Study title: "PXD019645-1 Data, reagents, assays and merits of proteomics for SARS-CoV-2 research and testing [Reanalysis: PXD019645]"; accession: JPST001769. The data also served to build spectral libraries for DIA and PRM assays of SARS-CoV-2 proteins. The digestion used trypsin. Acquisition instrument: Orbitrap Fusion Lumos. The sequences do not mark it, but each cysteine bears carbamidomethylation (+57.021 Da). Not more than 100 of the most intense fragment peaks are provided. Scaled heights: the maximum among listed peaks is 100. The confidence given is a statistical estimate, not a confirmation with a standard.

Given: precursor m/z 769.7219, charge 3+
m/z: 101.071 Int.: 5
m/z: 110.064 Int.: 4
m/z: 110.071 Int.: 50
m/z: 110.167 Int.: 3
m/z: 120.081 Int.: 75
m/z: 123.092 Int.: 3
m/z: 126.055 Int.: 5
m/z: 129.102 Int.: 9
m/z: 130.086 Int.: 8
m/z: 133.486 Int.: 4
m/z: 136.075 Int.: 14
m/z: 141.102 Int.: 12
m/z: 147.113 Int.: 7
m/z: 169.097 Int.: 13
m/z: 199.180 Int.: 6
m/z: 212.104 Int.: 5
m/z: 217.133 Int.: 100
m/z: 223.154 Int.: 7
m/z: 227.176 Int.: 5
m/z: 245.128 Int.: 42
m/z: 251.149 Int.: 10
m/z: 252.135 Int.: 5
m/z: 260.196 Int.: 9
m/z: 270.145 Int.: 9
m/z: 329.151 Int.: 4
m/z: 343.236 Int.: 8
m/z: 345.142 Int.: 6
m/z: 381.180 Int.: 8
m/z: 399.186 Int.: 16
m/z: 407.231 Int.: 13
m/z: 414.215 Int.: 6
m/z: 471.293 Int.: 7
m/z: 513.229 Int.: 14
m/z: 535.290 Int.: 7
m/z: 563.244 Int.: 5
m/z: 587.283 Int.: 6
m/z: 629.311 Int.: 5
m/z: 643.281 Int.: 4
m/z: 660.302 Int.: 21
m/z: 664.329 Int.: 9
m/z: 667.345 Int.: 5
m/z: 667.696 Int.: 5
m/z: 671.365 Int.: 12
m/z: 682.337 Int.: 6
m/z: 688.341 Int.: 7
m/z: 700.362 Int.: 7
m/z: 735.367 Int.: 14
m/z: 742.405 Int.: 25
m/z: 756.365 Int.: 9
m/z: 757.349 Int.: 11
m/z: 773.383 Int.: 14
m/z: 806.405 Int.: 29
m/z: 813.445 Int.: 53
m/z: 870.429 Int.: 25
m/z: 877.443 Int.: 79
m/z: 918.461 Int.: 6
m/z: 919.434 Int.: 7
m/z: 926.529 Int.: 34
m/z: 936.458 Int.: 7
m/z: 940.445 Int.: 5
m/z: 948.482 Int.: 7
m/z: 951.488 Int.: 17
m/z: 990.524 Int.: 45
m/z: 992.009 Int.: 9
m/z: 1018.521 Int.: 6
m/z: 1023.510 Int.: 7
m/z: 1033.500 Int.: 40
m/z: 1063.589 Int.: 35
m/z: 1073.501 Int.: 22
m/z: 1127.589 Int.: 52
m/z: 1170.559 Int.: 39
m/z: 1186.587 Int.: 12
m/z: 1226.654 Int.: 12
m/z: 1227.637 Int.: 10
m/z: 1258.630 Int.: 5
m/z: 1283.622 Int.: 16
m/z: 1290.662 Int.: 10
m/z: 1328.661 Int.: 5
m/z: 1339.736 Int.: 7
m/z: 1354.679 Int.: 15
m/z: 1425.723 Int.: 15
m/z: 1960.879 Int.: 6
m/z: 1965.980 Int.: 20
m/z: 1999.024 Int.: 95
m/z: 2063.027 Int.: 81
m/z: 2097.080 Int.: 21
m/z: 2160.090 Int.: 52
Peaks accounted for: 147.113 y(1), 260.196 y(2), 407.231 y(3), 535.290 y(4), 664.329 y(5), 735.367 y(6), 806.405 y(7), 877.443 y(8), 990.524 y(9), 1127.589 y(10), 1965.980 y(17), 2063.027 y(18), 688.341 y(18)+++, 2160.090 y(19), 245.128 b(2), 757.349 b(7), 129.102 y(1)-H2O, 130.086 y(1)-NH3, 343.236 y(3)-CH4SO, 471.293 y(4)-CH4SO, 742.405 y(7)-CH4SO, 813.445 y(8)-CH4SO, 926.529 y(9)-CH4SO, 1063.589 y(10)-CH4SO, 1226.654 y(11)-CH4SO, 1339.736 y(12)-CH4SO, 1999.024 y(18)-CH4SO, 1023.510 y(18)-NH3++, 217.133 a(2), 141.102 internal PA-CO, 169.097 internal PA, 223.154 internal HL-CO, 251.149 internal HL, 252.135 internal PAT-H2O, 270.145 internal PAT, 345.142 internal TEN, 399.186 internal PATE, 414.215 internal LYH, 513.229 internal PATEN, 660.302 internal PATENF, 101.071 immonium Q, 110.071 immonium H, 120.081 immonium F, 136.075 immonium Y
Call: FPPATENFLYHLAAAEQM[Oxidation]LK (confidence 0.99)
Chemical formula: C107H159N25O30S | Monoisotopic mass: 2306.1405 Da | Precursor mass error: +1.4 ppm | Intensity explained: 73% | Backbone bonds with an ion: 14 of 19 | Stretches of unproven order: A4-N7, F8-Y10